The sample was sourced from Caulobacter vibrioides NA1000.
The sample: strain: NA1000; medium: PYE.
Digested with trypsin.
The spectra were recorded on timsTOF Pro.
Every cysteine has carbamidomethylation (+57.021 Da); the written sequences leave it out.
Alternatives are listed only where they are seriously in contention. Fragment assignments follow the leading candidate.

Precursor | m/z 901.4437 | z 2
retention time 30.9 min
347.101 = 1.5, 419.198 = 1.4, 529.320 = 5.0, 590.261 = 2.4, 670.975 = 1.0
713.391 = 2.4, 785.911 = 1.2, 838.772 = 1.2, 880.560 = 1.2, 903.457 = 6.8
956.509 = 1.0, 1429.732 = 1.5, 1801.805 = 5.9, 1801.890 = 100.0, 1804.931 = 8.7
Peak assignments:
y4 529.320
y15++ 785.911
p 1801.890
Top candidate: ACGETVAAIVDADPTRR
Match confidence: tentative